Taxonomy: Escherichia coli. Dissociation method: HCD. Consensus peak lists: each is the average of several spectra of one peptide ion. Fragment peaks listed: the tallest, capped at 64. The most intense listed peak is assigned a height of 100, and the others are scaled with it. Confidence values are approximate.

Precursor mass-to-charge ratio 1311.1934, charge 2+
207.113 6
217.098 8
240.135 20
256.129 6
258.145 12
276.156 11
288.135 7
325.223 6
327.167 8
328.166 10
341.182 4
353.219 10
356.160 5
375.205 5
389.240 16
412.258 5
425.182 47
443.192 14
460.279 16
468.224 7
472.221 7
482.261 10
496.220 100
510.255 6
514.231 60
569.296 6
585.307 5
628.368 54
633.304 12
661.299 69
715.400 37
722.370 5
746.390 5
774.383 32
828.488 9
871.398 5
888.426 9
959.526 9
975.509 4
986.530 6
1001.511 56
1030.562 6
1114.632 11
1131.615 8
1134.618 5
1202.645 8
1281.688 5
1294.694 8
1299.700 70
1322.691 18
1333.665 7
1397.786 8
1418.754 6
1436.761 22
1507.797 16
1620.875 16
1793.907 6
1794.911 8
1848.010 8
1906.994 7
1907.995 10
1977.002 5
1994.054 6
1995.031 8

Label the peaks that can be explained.
276.156,y2+ +EK
389.240,y3+ +L
460.279,y4+ +A
628.368,y6+ +PA
715.400,y7+ +S
828.488,y8+ +I
959.526,y9+ +M
1030.562,y10+ +A
1131.615,y11+ +T
1202.645,y12+ +A
1299.700,y13+ +P
1436.761,y14+ +H
1507.797,y15+ +A
1620.875,y16+ +L
1848.010,y18+ +NI
356.160,b3+ +Q[Gln->pyro-Glu]PF
443.192,b4+ +S
514.231,b5+ +A
661.299,b6+ +F
774.383,b7+ +I
888.426,b8+ +N
1001.511,b9+ +I
1322.691,b12+ +LAH
1793.907,b17+
1906.994,b18+ +I
258.145,y2-H2O+
1281.688,y13-H2O+
1418.754,y14-H2O+
425.182,b4-H2O+
496.220,b5-H2O+
871.398,b8-NH3+
1977.002,b19-NH3+
328.166,a3+
633.304,a6+
746.390,a7+
1294.694,a12+
240.135,PAA internal
256.129,SPA internal
327.167,SPAA internal
341.182,PATA internal
353.219,PAAL internal
375.205,FIN internal
412.258,NILA internal
472.221,PATAM internal
482.261,PAALE internal
585.307,PATAMI internal
1794.911,b17+ M+1
1907.995,b18+ M+1

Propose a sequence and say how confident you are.
Q[Gln->pyro-Glu]PFSAFINILAHPATAMISPAALEK
Certainty: firm, 99%
Other possibilities: none found

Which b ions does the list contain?
b3, b4, b5, b6, b7, b8, b9, b12, b17 and b18.

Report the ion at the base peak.
m/z 496.220 is b5-H2O+: the first 5 residues (QPFSA), charge 1+ after loss of water.